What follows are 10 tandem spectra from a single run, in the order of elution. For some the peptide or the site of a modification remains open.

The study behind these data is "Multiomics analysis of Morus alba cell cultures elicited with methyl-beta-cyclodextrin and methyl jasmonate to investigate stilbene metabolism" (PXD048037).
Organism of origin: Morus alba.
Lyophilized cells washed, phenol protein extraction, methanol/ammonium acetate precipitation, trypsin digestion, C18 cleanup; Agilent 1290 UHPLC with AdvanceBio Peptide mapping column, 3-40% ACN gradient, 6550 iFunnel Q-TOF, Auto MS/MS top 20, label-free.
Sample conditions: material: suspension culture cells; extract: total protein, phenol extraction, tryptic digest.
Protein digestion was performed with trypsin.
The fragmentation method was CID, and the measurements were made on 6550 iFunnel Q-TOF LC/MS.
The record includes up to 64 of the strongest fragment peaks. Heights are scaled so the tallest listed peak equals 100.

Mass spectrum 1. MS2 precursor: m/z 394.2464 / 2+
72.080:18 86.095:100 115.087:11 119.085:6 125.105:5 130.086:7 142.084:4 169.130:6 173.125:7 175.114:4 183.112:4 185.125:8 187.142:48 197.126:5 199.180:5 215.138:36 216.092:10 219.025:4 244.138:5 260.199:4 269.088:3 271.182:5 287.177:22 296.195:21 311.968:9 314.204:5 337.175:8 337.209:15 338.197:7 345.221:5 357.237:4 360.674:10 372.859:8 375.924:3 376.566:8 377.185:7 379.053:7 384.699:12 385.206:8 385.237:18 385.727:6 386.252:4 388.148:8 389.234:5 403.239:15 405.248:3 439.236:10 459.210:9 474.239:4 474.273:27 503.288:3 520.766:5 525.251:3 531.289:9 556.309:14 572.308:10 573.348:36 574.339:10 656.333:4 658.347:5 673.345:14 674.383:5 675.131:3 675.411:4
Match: LTVAGK[Carbamyl]R
Match confidence: moderate, 80%
Lower-ranked matches: none found
Assigned peaks: immonium L/I (86.095) | a2+ (187.142) | b2+ (215.138) | y5+ (573.348) | y4+ (474.273) | y5++ (287.177) | b3-H2O+ (296.195) | immonium V (72.080) | b4+ (385.237) | y3+ (403.239) | y5-NH3+ (556.309) | precursor-NH3++ (385.727) | b2-H2O+ (197.126) | y6+ (674.383) | b3+ (314.204) | y1+ (175.114)

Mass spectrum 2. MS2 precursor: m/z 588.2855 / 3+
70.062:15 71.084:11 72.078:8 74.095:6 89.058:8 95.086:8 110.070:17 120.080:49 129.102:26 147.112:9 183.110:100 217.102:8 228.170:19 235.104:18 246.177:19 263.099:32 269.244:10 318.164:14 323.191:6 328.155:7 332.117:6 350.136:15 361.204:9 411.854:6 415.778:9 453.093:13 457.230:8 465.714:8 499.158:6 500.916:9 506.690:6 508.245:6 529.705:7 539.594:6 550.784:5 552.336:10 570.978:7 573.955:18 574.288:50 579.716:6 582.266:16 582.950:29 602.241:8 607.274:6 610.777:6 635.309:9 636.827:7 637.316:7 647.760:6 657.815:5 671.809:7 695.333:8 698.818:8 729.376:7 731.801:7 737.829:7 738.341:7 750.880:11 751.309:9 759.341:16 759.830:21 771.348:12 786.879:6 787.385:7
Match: FDSVHGQWK[Carbamyl]HHDVK
Match confidence: moderate, 80%
Lower-ranked matches: none found
Assigned peaks: immonium F (120.080) | b2+ (263.099) | y1-H2O+ (129.102) | y2-H2O+ (228.170) | y2+ (246.177) | a2+ (235.104) | immonium H (110.070) | precursor-H2O+++ (582.266) | b12++ (759.341) | b3+ (350.136) | y5++ (318.164) | b7+ (771.348) | y12++ (750.880) | y5+ (635.309) | y12+++ (500.916) | y3+ (361.204) | y1+ (147.112) | immonium V (72.078) | b3-H2O+ (332.117) | y10++ (657.815)

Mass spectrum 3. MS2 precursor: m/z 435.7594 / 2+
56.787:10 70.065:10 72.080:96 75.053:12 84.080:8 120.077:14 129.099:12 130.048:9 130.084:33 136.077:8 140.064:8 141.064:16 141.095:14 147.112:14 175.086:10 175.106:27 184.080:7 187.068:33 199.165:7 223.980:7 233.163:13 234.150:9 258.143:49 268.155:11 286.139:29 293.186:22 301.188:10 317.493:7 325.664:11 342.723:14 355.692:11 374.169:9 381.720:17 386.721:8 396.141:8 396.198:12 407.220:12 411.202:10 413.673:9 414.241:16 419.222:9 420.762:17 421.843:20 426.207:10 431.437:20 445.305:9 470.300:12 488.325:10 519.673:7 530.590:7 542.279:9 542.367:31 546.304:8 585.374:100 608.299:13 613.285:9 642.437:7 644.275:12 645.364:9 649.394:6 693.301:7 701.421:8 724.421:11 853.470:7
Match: ADVPGLK[Carbamyl]K
Match confidence: strong, 85%
Lower-ranked matches: none found
Backbone bonds with an ion: 4 of 7
Assigned peaks: y5+ (585.374) | immonium V (72.080) | a3+ (258.143) | b2+ (187.068) | y1-NH3+ (130.084) | b3+ (286.139) | y5++ (293.186) | y1+ (147.112) | y6++ (342.723) | y2-NH3+ (301.188) | immonium P (70.065) | y4+ (488.325) | immonium K-NH3 (84.080)

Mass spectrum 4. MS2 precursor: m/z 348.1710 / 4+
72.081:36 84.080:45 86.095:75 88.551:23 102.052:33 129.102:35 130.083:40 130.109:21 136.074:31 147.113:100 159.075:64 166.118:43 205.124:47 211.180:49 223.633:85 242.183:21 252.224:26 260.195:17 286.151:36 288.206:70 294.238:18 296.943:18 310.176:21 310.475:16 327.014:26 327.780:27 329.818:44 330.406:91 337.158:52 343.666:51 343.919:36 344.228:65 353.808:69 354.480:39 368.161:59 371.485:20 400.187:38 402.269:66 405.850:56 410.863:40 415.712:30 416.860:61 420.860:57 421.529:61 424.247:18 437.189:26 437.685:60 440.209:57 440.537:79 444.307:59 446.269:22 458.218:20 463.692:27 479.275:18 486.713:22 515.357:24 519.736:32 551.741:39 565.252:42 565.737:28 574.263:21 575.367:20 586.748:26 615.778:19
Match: AATYEEIKDAIK + a calcium ion in place of two protons (+37.947 Da) (site open)
Match confidence: strong, 90%
Lower-ranked matches: none found
Assigned peaks: y1+ (147.113) | y4++ (223.633) | immonium L/I (86.095) | y6++ (344.228) | y11+++ (440.209) | precursor-H2O++++ (343.666) | immonium K-NH3 (84.080) | y3++ (166.118) | y9-NH3++ (565.252) | precursor-NH3++++ (343.919) | y1-H2O+ (129.102) | immonium Y (136.074) | b10++ (565.737) | b8-H2O++ (463.692) | y4+ (446.269) | y2-H2O+ (242.183) | y10-NH3++ (615.778) | y2+ (260.195)

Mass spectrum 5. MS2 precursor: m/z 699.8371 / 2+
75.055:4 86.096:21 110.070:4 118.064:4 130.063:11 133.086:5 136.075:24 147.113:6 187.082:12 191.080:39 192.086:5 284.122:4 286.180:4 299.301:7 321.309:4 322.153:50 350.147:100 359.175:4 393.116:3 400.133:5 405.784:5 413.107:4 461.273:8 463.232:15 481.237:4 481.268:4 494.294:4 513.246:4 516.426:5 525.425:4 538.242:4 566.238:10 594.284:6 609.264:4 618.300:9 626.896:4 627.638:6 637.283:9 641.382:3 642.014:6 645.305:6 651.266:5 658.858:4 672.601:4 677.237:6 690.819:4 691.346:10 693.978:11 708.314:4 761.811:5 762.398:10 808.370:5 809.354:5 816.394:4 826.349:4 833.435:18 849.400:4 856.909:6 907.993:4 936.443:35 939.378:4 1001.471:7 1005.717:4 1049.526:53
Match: YWLCAATENSIK
Match confidence: very strong, 99%
Lower-ranked matches: none found
Backbone bonds with an ion: 9 of 11
Assigned peaks: b2+ (350.147) | y10+ (1049.526) | a2+ (322.153) | y9+ (936.443) | immonium Y (136.075) | immonium L/I (86.096) | y8+ (833.435) | b3+ (463.232) | y7+ (762.398) | b4+ (566.238) | y11++ (618.300) | b5+ (637.283) | y4+ (461.273) | y1+ (147.113) | b7+ (809.354) | b6+ (708.314) | y8-NH3+ (816.394) | internal-LCAA (359.175)

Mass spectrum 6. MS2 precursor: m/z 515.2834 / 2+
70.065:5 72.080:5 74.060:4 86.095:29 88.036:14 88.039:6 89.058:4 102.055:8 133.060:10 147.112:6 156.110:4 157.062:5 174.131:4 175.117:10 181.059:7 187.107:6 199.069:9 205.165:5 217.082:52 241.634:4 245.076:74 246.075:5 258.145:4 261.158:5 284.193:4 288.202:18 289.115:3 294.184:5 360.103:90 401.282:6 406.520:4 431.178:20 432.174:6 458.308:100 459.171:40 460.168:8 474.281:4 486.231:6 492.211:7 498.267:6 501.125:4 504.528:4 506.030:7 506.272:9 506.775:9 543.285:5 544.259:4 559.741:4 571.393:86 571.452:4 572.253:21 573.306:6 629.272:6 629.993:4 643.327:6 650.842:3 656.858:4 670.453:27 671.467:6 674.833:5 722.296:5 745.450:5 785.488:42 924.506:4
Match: EDDVLGILR
Match confidence: moderate, 70%
Lower-ranked matches: DEDVLGILR - very weak, 5%
Two adjacent residues could be the other way round.
Assigned peaks, taking the likeliest candidate: y4+ (458.308) | b3+ (360.103) | y5+ (571.393) | b2+ (245.076) | a2+ (217.082) | y7+ (785.488) | b4+ (459.171) | immonium L/I (86.095) | y6+ (670.453) | b5+ (572.253) | a4+ (431.178) | y2+ (288.202) | y1+ (175.117) | precursor-NH3++ (506.775) | precursor-H2O++ (506.272) | a1+ (102.055) | b6+ (629.272) | y3+ (401.282) | immonium D (88.039) | immonium V (72.080) | a5+ (544.259)

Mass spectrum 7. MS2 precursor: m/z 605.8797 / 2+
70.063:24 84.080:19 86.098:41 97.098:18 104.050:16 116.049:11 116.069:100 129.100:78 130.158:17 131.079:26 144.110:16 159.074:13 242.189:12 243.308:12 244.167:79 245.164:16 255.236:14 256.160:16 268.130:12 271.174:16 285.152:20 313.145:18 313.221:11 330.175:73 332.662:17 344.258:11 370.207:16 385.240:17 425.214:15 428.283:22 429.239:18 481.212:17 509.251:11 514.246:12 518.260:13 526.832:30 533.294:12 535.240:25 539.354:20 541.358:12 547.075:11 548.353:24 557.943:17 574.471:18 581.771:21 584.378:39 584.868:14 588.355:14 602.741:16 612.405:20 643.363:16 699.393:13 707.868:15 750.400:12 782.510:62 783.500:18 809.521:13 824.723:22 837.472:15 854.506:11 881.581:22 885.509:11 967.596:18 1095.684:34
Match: SAK[Carbamyl]VGLALALKP
Match confidence: moderate, 75%
Lower-ranked matches: [Carbamyl]-SAKVGLALALKP - very weak, 10%
These differ only in where the modification sits.
Assigned peaks, taking the likeliest candidate: y1+ (116.069) | y2+ (244.167) | b3+ (330.175) | y8+ (782.510) | immonium L/I (86.098) | b11+ (1095.684) | a2+ (131.079) | b11++ (548.353) | immonium P (70.063) | y4+ (428.283) | y9+ (881.581) | y6+ (612.405) | immonium K-NH3 (84.080) | b4+ (429.239) | b3-NH3+ (313.145) | b10+ (967.596) | internal-K[Carbamyl]V (271.174) | b9-NH3+ (837.472) | b2+ (159.074) | b9+ (854.506) | internal-ALK (313.221)

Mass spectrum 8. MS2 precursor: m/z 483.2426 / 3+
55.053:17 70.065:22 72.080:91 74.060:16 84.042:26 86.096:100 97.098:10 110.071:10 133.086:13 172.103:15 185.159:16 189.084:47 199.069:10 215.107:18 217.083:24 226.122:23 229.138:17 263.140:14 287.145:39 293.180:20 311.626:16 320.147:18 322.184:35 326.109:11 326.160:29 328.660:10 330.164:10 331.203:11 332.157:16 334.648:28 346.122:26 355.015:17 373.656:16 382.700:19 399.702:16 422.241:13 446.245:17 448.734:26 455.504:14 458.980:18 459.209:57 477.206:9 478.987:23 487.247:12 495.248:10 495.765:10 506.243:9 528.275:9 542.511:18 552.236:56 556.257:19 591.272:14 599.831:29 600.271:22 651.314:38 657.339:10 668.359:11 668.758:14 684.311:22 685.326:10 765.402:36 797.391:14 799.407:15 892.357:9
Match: TDEIPQIVN[Deamidated]DFR
Match confidence: strong, 95%
Lower-ranked matches: none found
Backbone bonds with an ion: 8 of 11
Assigned peaks: immonium L/I (86.096) | immonium V (72.080) | b4+ (459.209) | y4+ (552.236) | a2+ (189.084) | y5+ (651.314) | y2+ (322.184) | y5++ (326.160) | b3+ (346.122) | b2+ (217.083) | immonium P (70.065) | b6+ (684.311) | y6++ (382.700) | b5+ (556.257) | a1+ (74.060) | b7+ (797.391) | y8++ (495.248) | b2-H2O+ (199.069)

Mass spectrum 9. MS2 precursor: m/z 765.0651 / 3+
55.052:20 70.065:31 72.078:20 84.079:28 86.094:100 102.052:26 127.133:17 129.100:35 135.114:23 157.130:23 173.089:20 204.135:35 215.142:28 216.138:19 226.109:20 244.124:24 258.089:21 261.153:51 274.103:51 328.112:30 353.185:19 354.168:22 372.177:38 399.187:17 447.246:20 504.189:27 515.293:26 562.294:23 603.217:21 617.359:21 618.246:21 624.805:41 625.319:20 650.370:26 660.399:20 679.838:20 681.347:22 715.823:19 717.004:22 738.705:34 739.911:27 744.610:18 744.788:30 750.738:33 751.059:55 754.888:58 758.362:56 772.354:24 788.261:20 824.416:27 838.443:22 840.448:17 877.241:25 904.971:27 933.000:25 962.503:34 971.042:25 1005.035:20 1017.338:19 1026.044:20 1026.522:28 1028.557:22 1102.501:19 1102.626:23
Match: ELELEK[Carbamyl]FITHSVSFSEINK
Match confidence: strong, 90%
Lower-ranked matches: none found
Backbone bonds with an ion: 9 of 18
Assigned peaks: immonium L/I (86.094) | y13++ (754.888) | y2+ (261.153) | y11++ (624.805) | b3+ (372.177) | a2+ (215.142) | y7+ (824.416) | y15++ (904.971) | y12++ (681.347) | b3-H2O+ (354.168) | immonium V (72.078) | y17++ (1026.044) | y14++ (840.448)

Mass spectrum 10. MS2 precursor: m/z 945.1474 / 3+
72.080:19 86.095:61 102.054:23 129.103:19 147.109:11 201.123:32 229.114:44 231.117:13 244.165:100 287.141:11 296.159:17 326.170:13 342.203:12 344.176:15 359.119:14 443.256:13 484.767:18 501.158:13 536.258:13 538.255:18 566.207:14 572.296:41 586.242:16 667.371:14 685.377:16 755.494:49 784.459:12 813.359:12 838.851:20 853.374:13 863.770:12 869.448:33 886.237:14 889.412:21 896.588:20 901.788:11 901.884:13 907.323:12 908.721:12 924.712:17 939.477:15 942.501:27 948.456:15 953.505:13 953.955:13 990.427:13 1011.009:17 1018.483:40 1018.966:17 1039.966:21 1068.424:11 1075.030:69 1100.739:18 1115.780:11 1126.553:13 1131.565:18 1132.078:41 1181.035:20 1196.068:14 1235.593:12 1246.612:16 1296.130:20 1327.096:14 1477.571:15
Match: LDITELLEDLDAEEDENVVVTLVPK and a sodium ion in place of a proton (+21.982 Da), position not fixed by the fragments
Match confidence: weak, 40%
Lower-ranked matches: none found
Assigned peaks: y2+ (244.165) | y19++ (1075.030) | immonium L/I (86.095) | y7+ (755.494) | b2+ (229.114) | b5+ (572.296) | y18++ (1018.483) | a2+ (201.123) | immonium E (102.054) | immonium V (72.080) | y1-H2O+ (129.103) | y20++ (1131.565) | b6+ (685.377) | y22++ (1246.612) | precursor-NH3+++ (939.477) | b6-H2O+ (667.371) | internal-DEN (359.119) | b4+ (443.256) | y17++ (953.955) | b3+ (342.203)